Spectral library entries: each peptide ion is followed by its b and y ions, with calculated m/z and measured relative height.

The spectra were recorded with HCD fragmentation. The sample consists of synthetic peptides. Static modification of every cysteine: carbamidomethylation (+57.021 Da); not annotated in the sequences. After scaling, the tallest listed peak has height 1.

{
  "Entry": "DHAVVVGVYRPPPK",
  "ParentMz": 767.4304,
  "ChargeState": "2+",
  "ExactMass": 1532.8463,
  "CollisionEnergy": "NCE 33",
  "peak_list": [[147.113, 0.03, "y1"], [244.166, 0.03, "y2"], [253.093, 0.79, "b2"], [324.130, 1.00, "b3"], [341.218, 0.07, "y3"], [423.199, 0.64, "b4"], [438.271, 0.22, "y4"], [522.267, 0.41, "b5"], [548.799, 0.01, "b10²⁺"], [594.372, 0.05, "y5"], [621.336, 0.13, "b6"], [641.388, 0.01, "y12²⁺"], [678.357, 0.05, "b7"], [709.917, 0.04, "y13²⁺"], [757.436, 0.11, "y6"], [777.425, 0.04, "b8"], [856.504, 0.06, "y7"], [913.525, 0.49, "y8"], [940.489, 0.01, "b9"], [1012.594, 0.44, "y9"], [1096.590, 0.10, "b10"], [1111.662, 0.44, "y10"], [1210.731, 0.21, "y11"], [1281.768, 0.17, "y12"]]
}

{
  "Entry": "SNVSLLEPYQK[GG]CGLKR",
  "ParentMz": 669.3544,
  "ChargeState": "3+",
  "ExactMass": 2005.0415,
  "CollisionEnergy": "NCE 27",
  "peak_list": [[175.119, 0.04, "y1"], [202.082, 0.56, "b2"], [301.151, 0.12, "b3"], [388.183, 0.03, "b4"], [502.277, 0.02, "y7²⁺"], [632.335, 0.56, "y9²⁺"], [633.350, 0.06, "y5"], [696.856, 0.25, "y10²⁺"], [753.398, 0.46, "y11²⁺"], [809.940, 0.35, "y12²⁺"], [853.456, 1.00, "y13²⁺"], [875.488, 0.03, "y6"], [902.991, 0.31, "y14²⁺"], [1003.547, 0.03, "y7"], [1166.610, 0.02, "y8"], [1263.663, 0.16, "y9"]]
}

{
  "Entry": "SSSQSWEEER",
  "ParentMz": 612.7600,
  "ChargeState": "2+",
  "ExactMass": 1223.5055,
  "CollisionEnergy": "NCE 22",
  "peak_list": [[175.071, 0.29, "b2"], [175.119, 0.10, "y1"], [262.103, 0.04, "b3"], [304.162, 0.14, "y2"], [390.162, 0.20, "b4"], [433.204, 0.22, "y3"], [477.194, 0.16, "b5"], [482.212, 0.16, "y7²⁺"], [525.728, 0.73, "y8²⁺"], [562.247, 0.44, "y4"], [569.244, 0.11, "y9²⁺"], [663.273, 0.06, "b6"], [748.326, 0.51, "y5"], [792.316, 0.04, "b7"], [835.358, 1.00, "y6"], [921.358, 0.02, "b8"], [963.417, 0.18, "y7"], [1050.449, 0.25, "y8"]]
}

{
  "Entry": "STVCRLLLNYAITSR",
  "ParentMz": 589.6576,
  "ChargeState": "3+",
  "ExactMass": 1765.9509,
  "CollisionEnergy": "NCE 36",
  "peak_list": [[175.119, 0.23, "y1"], [189.087, 0.21, "b2"], [262.151, 0.10, "y2"], [302.647, 0.05, "b5²⁺"], [359.189, 0.04, "b6²⁺"], [363.199, 0.52, "y3"], [415.731, 0.01, "b7²⁺"], [472.273, 0.04, "b8²⁺"], [476.283, 0.98, "y4"], [529.295, 0.05, "b9²⁺"], [547.320, 1.00, "y5"], [604.287, 0.24, "b5"], [610.826, 0.02, "b10²⁺"], [660.393, 0.06, "y11²⁺"], [710.383, 0.44, "y6"], [717.371, 0.25, "b6"], [740.409, 0.30, "y12²⁺"], [789.943, 0.48, "y13²⁺"], [824.426, 0.52, "y7"], [830.455, 0.48, "b7"], [840.467, 0.03, "y14²⁺"], [937.510, 0.23, "y8"], [943.539, 0.21, "b8"], [1050.594, 0.05, "y9"], [1057.582, 0.34, "b9"], [1163.678, 0.04, "y10"], [1220.646, 0.01, "b10"], [1291.683, 0.02, "b11"]]
}

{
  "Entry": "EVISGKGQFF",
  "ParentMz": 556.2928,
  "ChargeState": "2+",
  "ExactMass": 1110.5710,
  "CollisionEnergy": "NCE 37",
  "peak_list": [[166.086, 0.85, "y1"], [229.118, 1.00, "b2"], [313.155, 0.46, "y2"], [342.202, 0.03, "b3"], [429.234, 0.02, "b4"], [441.213, 0.25, "y3"], [498.235, 0.04, "y4"], [626.330, 0.27, "y5"], [671.372, 0.06, "b7"], [683.351, 0.47, "y6"], [770.383, 0.98, "y7"], [799.431, 0.06, "b8"], [883.467, 0.27, "y8"]]
}

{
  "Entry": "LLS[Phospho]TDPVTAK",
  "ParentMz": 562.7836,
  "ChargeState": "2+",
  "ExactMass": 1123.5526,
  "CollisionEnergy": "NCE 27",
  "peak_list": [[147.113, 0.12, "y1"], [218.150, 0.08, "y2"], [227.175, 0.49, "b2"], [319.198, 0.17, "y3"], [394.174, 0.12, "b3"], [506.242, 0.22, "y9²⁺"], [515.319, 0.53, "y5"], [610.248, 0.09, "b5"], [630.346, 0.15, "y6"], [731.393, 0.21, "y7"], [898.392, 1.00, "y8"], [1011.476, 0.07, "y9"]]
}

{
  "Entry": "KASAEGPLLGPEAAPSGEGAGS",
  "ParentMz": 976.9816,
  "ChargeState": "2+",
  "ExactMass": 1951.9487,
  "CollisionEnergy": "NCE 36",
  "peak_list": [[106.050, 0.02, "y1"], [163.071, 0.12, "y2"], [200.139, 0.03, "b2"], [234.108, 0.03, "y3"], [287.171, 0.03, "b3"], [291.130, 0.07, "y4"], [358.208, 0.05, "b4"], [420.173, 0.04, "y5"], [477.194, 0.10, "y6"], [487.251, 0.12, "b5"], [511.287, 0.03, "b11²⁺"], [544.273, 0.09, "b6"], [564.226, 0.05, "y7"], [575.809, 0.05, "b12²⁺"], [611.327, 0.04, "b13²⁺"], [646.846, 0.02, "b14²⁺"], [661.279, 1.00, "y8"], [695.372, 0.01, "b15²⁺"], [732.316, 0.15, "y9"], [754.409, 0.20, "b8"], [803.353, 0.02, "y10"], [867.493, 0.41, "b9"], [924.515, 0.15, "b10"], [1029.448, 0.03, "y12"], [1086.470, 0.05, "y13"], [1150.610, 0.05, "b12"], [1221.647, 0.10, "b13"], [1292.684, 0.28, "b14"]]
}

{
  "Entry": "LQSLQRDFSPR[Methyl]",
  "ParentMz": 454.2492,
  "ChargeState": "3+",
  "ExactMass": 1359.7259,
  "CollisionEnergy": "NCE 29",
  "peak_list": [[189.135, 0.02, "y1"], [242.150, 0.06, "b2"], [286.187, 0.02, "y2"], [329.182, 0.01, "b3"], [373.219, 0.02, "y3"], [396.212, 0.02, "y6²⁺"], [460.241, 0.04, "y7²⁺"], [516.783, 0.06, "y8²⁺"], [520.288, 0.05, "y4"], [560.299, 1.00, "y9²⁺"], [624.328, 0.37, "y10²⁺"], [635.315, 0.02, "y5"]]
}

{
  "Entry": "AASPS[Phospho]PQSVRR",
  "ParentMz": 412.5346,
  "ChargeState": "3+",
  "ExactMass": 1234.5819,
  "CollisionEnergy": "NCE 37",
  "peak_list": [[143.081, 0.40, "b2"], [175.119, 0.55, "y1"], [230.114, 0.04, "b3"], [323.193, 0.04, "y5²⁺"], [371.720, 1.00, "y6²⁺"], [517.320, 0.09, "y4"], [645.379, 0.06, "y5"], [742.432, 0.14, "y6"]]
}